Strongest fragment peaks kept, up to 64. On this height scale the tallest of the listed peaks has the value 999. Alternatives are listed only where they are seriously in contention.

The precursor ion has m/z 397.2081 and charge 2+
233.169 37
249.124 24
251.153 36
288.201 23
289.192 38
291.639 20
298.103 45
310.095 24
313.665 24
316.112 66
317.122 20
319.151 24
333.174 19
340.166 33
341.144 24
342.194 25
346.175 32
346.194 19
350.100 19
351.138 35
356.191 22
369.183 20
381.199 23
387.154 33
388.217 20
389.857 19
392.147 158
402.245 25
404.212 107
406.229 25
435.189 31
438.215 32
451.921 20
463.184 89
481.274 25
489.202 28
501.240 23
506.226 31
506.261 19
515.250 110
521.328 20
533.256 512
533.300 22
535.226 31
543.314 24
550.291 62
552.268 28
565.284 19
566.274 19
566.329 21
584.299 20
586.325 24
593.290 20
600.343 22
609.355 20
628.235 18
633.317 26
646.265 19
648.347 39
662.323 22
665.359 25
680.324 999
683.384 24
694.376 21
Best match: IFEDAAK
Match confidence: 0.98
Monoisotopic mass: 792.4018 Da
Share of listed intensity explained: 63%
Backbone bonds with an ion: 4 of 6
Fragment ions: a2 at 233.169, y3 at 289.192, internal-EDA-H2O at 298.103, internal-EDA at 316.112, internal-EDAA at 387.154, internal-FED at 392.147, y4 at 404.212, internal-FEDA at 463.184, y5-H2O at 515.250, y5 at 533.256, y6-H2O at 662.323, y6 at 680.324

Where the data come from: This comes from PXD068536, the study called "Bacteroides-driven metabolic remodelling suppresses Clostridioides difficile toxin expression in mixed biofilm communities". Source organism: Phocaeicola dorei CL02T00C15. Conditions of this sample: strain: CL02T00C15; medium: SAB+ broth. Digestion: trypsin. Recorded on timsTOF Pro.